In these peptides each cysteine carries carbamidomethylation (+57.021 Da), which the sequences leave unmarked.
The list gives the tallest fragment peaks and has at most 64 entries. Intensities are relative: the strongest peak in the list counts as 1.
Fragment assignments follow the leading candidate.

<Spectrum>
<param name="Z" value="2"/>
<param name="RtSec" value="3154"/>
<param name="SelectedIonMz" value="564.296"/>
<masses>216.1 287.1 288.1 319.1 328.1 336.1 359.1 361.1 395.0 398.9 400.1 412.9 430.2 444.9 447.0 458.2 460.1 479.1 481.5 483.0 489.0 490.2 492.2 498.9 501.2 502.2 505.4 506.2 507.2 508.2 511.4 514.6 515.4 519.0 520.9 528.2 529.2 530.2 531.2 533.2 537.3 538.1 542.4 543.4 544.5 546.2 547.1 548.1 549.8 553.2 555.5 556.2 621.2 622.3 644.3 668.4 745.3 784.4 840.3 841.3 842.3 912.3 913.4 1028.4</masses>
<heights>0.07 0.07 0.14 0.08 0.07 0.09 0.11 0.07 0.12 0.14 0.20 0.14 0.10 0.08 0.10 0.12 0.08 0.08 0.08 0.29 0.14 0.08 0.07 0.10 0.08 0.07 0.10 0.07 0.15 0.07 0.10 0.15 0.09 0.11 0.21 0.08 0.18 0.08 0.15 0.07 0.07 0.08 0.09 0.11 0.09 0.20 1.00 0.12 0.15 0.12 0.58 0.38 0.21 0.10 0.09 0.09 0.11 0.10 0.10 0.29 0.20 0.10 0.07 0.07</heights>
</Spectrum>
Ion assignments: 288.1: y2+ +IR, 359.1: y3+ +A, 458.2: y4+ +V, 621.2: y5+ +Y, 784.4: y6+ +Y, 841.3: y7+ +G, 912.3: y8+ +A, 492.2: y9++ +A, 520.9: y10++ +G, 216.1: b3+ +SGA, 287.1: b4+ +A, 507.2: b6+ +GY, 840.3: b9+ +YVA, 479.1: a6+, 555.5: precursor-H2O++, 556.2: precursor-NH3++, 622.3: y5+ isotope, 842.3: y7+ isotope, 913.4: y8+ isotope
Peptide matches:
- SGAAGYYVAIR (very strong)
Modified residues: none
Molecular formula: C51H78N14O15
Intensity explained: 35%
Protein: Murein DD-endopeptidase MepM (mepM, P0AFS9)
Protein's organism: Escherichia coli
Order taken from the database: I10-R11

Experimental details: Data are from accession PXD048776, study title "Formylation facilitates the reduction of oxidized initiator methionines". The analysed material came from Escherichia coli. The study asks how formylation or acetylation of initiator methionines affects their oxidation and their enzymatic reduction by methionine sulfoxide reductases. These two runs appear to be in vitro assays of a formylated MobB N-terminal substrate reduced by MsrA or by MsrB. Sample conditions: method: C18 nanoLC, Orbitrap Fusion Lumos, positive mode, DDA CID. The digesting enzyme was trypsin. How were the ions fragmented? By CID. The fragment scans are low resolution (about ±0.5 m/z).